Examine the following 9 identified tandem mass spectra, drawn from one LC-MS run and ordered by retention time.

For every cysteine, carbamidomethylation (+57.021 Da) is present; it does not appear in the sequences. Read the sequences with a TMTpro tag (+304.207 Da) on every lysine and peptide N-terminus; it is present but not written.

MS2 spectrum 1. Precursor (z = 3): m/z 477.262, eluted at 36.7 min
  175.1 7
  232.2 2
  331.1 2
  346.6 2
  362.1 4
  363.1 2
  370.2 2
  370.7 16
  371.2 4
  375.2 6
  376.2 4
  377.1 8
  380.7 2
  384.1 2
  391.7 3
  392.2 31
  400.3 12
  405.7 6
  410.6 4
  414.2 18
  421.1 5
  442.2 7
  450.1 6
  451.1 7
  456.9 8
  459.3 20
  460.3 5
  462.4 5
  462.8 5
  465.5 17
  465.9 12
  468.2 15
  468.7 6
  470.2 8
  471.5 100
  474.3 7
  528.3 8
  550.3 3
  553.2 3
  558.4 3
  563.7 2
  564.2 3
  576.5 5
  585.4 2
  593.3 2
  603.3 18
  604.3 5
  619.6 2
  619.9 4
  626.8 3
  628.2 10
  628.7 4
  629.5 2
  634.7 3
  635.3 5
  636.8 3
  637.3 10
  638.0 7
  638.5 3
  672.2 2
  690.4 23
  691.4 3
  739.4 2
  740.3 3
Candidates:
  GLTNHEVAER (confidence 99%)
Fragment assignments: 175.1: y1+ +R, 375.2: y3+ +AE, 474.3: y4+ +V, 603.3: y5+ +E, 740.3: y6+ +H, 370.7: y6++, 690.4: b4+, 414.2: b5++ +H, 528.3: b7++ +EV, 628.2: b9++ +AE, 558.4: b3-H2O+, 471.5: precursor-H2O+++, 604.3: y5+ isotope, 691.4: b4+ isotope

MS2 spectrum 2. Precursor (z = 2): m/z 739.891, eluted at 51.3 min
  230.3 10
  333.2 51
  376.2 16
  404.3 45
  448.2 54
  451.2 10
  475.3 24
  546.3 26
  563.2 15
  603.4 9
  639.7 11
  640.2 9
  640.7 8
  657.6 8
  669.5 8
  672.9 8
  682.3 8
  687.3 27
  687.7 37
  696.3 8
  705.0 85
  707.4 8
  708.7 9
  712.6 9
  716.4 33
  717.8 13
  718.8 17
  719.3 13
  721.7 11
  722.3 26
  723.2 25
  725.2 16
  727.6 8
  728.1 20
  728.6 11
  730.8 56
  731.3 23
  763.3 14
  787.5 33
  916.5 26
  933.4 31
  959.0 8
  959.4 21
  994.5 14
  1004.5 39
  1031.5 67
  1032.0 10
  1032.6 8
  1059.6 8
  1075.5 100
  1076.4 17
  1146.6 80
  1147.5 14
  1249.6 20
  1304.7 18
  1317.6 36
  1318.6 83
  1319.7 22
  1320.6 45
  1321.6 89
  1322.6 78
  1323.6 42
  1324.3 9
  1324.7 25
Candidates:
  VAAGLAEDDSAR (confidence 99%)
Fragment assignments: 333.2: y3+ +SAR, 448.2: y4+ +D, 563.2: y5+ +D, 763.3: y7+ +AE, 933.4: y9+ +GL, 1004.5: y10+ +A, 1075.5: y11+ +A, 404.3: b1+ +V, 475.3: b2+ +A, 546.3: b3+ +A, 603.4: b4+ +G, 716.4: b5+ +L, 787.5: b6+ +A, 916.5: b7+ +E, 1031.5: b8+ +D, 1146.6: b9+ +D, 1304.7: b11+ +SA, 376.2: a1+, 730.8: precursor-H2O++, 1076.4: y11+ isotope, 1147.5: b9+ isotope

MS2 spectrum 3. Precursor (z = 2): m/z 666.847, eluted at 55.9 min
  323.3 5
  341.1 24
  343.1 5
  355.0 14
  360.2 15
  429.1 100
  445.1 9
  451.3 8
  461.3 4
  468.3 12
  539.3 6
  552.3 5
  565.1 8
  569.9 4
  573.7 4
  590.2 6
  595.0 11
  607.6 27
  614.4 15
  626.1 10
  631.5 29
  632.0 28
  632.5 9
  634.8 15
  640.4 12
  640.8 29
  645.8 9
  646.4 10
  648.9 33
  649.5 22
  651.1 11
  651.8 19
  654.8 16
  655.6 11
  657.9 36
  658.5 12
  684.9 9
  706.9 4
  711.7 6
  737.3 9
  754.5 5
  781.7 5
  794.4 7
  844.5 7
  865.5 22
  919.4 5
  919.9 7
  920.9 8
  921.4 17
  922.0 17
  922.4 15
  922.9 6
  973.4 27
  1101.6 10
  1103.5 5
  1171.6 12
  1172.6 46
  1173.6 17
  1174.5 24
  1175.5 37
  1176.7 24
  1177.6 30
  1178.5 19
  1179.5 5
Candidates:
  YASAFEQGR (confidence 90%)
Fragment assignments: 360.2: y3+ +QGR, 794.4: y7+, 865.5: y8+ +A, 468.3: b1+ +Y, 539.3: b2+ +A, 626.1: b3+ +S, 844.5: b5+ +AF, 973.4: b6+ +E, 1101.6: b7+ +Q, 343.1: y3-NH3+, 657.9: precursor-H2O++

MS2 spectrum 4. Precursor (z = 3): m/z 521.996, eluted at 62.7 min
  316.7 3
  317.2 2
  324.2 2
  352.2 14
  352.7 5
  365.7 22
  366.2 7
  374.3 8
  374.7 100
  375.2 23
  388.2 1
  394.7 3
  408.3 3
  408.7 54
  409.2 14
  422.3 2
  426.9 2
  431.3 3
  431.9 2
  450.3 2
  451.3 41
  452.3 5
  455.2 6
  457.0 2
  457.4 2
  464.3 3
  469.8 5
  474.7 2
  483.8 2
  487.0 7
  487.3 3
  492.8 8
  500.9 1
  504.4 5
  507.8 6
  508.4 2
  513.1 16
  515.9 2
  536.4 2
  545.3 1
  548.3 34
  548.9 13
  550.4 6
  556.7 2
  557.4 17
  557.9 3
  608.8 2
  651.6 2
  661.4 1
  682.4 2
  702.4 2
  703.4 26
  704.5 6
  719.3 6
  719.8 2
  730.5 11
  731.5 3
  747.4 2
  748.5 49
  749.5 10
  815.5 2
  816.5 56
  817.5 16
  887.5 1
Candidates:
  ANAAAIPTVK (confidence 99%)
Fragment assignments: 451.3: y1+ +K, 550.4: y2+ +V, 748.5: y4+ +PT, 374.7: y4++, 431.3: y5++ +I, 703.4: b5+, 352.2: b5++, 816.5: b6+ +I, 408.7: b6++, 507.8: b8++ +PT, 557.4: b9++ +V, 730.5: y4-H2O+, 548.3: b9-H2O++, 452.3: y1+ isotope, 704.5: b5+ isotope, 749.5: y4+ isotope, 817.5: b6+ isotope

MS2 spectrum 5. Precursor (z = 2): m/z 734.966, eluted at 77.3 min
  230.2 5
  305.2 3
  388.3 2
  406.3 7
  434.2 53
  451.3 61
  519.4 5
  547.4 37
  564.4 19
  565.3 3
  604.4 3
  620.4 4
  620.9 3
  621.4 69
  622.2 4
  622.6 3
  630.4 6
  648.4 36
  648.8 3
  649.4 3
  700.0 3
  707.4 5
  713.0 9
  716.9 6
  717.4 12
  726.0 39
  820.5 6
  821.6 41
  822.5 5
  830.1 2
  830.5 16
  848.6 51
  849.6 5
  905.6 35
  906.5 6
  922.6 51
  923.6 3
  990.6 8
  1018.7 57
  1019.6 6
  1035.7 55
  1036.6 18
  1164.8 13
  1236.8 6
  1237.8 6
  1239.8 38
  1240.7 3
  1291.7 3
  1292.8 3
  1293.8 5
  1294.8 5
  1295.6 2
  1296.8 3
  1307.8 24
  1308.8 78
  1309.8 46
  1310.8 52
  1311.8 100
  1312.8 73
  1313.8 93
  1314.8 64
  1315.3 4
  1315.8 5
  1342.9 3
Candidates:
  ELTSLGLK (confidence 99%)
Fragment assignments: 451.3: y1+ +K, 564.4: y2+ +L, 621.4: y3+ +G, 821.6: y5+ +SL, 922.6: y6+ +T, 1035.7: y7+ +L, 434.2: b1+ +E, 547.4: b2+ +L, 648.4: b3+ +T, 848.6: b5+ +SL, 905.6: b6+ +G, 1018.7: b7+ +L, 604.4: y3-NH3+, 630.4: b3-H2O+, 717.4: b4-H2O+, 830.5: b5-H2O+, 406.3: a1+, 519.4: a2+, 620.4: a3+, 707.4: a4+, 990.6: a7+, 726.0: precursor-H2O++, 565.3: y2+ isotope, 822.5: y5+ isotope, 849.6: b5+ isotope, 906.5: b6+ isotope, 923.6: y6+ isotope, 1019.6: b7+ isotope, 1036.6: y7+ isotope

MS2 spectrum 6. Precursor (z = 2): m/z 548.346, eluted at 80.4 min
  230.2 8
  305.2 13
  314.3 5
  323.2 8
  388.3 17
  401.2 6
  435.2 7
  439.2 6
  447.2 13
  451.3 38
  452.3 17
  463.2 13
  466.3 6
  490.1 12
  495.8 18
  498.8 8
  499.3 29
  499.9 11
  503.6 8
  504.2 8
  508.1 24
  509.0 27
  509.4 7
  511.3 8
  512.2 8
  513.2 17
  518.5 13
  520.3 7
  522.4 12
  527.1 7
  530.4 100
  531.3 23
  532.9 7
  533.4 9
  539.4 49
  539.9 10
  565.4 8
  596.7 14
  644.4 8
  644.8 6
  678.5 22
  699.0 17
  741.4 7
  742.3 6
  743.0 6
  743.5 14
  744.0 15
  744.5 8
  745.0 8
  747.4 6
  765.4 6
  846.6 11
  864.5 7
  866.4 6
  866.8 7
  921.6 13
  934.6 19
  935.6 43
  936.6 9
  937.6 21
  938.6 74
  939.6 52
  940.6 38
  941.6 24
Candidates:
  FLISVGR (confidence 90%)
Fragment assignments: 644.4: y6+, 565.4: b2+ +FL, 678.5: b3+ +I, 765.4: b4+ +S, 864.5: b5+ +V, 921.6: b6+ +G, 401.2: y4-NH3+, 747.4: b4-H2O+, 846.6: b5-H2O+, 539.4: precursor-H2O++

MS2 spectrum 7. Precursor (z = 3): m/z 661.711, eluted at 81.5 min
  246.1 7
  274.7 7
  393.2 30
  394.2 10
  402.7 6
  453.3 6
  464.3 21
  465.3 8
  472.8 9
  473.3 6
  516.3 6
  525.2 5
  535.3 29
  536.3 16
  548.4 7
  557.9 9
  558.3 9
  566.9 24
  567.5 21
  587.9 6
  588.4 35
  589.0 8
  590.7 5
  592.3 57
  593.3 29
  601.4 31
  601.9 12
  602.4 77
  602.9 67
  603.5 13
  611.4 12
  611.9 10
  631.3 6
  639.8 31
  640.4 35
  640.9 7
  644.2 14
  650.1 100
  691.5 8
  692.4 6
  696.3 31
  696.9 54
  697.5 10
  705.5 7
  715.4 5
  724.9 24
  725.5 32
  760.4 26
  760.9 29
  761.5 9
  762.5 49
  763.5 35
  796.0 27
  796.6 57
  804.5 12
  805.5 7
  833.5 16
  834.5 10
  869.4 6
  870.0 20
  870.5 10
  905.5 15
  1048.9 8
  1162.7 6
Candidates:
  TTALITGSTAGIGAAFAR (confidence 90%)
Fragment assignments: 246.1: y2+ +AR, 393.2: y3+ +F, 464.3: y4+ +A, 535.3: y5+ +A, 592.3: y6+ +G, 705.5: y7+ +I, 762.5: y8+ +G, 833.5: y9+ +A, 691.5: b4+, 804.5: b5+ +I, 453.3: b6++ +T, 611.4: b10++, 639.8: b11++ +G, 696.9: b12++ +I, 724.9: b13++ +G, 760.4: b14++ +A, 796.0: b15++ +A, 870.0: b16++ +F, 1162.7: y13-NH3+, 566.9: b9-H2O++, 602.4: b10-H2O++, 905.5: b6+ or b17++, 394.2: y3+ isotope, 465.3: y4+ isotope, 593.3: y6+ isotope, 805.5: b5+ isotope, 834.5: y9+ isotope

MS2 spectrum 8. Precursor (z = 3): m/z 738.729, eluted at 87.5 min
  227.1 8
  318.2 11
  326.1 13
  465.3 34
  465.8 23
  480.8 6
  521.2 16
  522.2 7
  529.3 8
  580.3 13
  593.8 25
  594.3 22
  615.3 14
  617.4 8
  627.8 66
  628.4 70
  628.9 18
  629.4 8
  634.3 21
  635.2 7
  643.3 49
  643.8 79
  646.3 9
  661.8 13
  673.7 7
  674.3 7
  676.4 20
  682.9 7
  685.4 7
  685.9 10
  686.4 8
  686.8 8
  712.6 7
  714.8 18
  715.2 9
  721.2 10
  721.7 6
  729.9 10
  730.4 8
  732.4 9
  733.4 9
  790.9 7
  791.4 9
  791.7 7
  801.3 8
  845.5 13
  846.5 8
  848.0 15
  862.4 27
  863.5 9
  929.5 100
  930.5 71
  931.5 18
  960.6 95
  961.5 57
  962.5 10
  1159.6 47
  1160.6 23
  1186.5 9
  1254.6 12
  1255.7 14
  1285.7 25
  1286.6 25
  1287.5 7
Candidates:
  QALDLDPEVPVVLCDAR (confidence 99%)
Fragment assignments: 521.2: y4+, 634.3: y5+ +L, 733.4: y6+ +V, 929.5: y8+ +PV, 465.3: y8++, 1254.6: y11+ +PEV, 627.8: y11++, 685.4: y12++ +D, 617.4: b3+ +QAL, 845.5: b5+ +DL, 960.6: b6+ +D, 480.8: b6++, 529.3: b7++ +P, 1186.5: b8+ +E, 593.8: b8++, 1285.7: b9+ +V, 643.8: b9++, 676.4: y12-H2O++, 682.9: b10-H2O++, 732.4: b4+ or b11-H2O++, 522.2: y4+ isotope, 635.2: y5+ isotope, 846.5: b5+ isotope, 930.5: y8+ isotope, 961.5: b6+ isotope, 1286.6: b9+ isotope

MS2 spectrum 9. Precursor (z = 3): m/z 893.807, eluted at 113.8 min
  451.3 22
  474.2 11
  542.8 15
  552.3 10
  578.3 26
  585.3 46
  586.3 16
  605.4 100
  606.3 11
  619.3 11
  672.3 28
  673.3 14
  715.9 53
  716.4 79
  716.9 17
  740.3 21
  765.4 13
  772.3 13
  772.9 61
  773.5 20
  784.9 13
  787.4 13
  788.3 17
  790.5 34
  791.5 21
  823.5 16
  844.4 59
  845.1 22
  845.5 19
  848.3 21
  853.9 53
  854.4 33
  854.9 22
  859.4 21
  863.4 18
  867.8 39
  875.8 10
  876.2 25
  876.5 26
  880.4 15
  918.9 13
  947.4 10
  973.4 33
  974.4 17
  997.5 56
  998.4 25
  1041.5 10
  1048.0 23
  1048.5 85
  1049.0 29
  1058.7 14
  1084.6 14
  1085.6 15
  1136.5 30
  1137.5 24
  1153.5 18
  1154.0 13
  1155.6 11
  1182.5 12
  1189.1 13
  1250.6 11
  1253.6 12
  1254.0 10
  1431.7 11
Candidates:
  SLLFGYVAQFLYEGDSPLAER (confidence 90%)
Fragment assignments: 585.3: y5+, 672.3: y6+ +S, 787.4: y7+ +D, 844.4: y8+ +G, 973.4: y9+ +E, 1136.5: y10+ +Y, 765.4: b4+, 1084.6: b7+ +GYV, 716.4: b10++ +AQF, 772.9: b11++ +L, 853.9: b12++ +Y, 918.9: b13++ +E, 1048.5: b16++ +GDS, 1189.1: b19++ +PLA, 845.1: b12-H2O++, 586.3: y5+ isotope, 673.3: y6+ isotope, 974.4: y9+ isotope, 1137.5: y10+ isotope

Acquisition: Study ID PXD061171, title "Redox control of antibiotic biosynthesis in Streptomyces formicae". organism=Streptomyces formicae. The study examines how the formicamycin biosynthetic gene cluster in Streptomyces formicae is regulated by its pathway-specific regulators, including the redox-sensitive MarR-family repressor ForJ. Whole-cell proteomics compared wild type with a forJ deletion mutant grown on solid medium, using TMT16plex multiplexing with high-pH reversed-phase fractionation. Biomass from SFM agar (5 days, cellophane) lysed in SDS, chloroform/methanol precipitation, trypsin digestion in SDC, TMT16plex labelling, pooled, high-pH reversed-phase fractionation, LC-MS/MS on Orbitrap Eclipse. Conditions of this sample: material: whole-cell biomass; medium: SFM agar; time: 5 days growth. The digest was prepared with trypsin. Instrument and fragmentation method: Orbitrap Eclipse, CID. The fragment scans are low resolution (about ±0.5 m/z).